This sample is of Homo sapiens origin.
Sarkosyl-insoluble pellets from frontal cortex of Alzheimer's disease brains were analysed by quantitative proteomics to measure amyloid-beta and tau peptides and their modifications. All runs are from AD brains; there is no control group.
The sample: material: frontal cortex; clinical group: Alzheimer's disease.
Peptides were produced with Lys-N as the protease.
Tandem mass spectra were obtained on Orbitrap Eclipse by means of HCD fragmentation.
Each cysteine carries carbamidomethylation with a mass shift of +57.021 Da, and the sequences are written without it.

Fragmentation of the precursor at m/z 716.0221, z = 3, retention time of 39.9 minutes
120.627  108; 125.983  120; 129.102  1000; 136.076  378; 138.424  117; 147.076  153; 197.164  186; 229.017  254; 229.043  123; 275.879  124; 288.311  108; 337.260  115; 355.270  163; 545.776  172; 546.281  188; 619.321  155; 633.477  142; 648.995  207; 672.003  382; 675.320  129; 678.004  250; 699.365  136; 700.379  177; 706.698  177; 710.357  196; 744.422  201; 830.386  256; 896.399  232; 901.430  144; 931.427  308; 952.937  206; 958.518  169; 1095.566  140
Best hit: KLISSSQVDQETGFNRHEA
Confidence: 90%
Alternative assignments: none in contention
Modified residues: none
Mass error: -0.3 ppm
Bond coverage: 6 of 18
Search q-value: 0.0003
From protein: E3 ubiquitin-protein ligase Praja-2 (PJA2, O43164)
Residues: 320-338
Species: Homo sapiens
Observed mass: 2145.044 Da
Stretches of unproven order: K1-L2, S4-Q7, V8-D9, Q10-E11, G13-A19
What each peak is:
337.260	b3-18
355.270	b3
744.422	b7
830.386	y7
896.399	y16^2
931.427	y8
952.937	y17^2
958.518	b9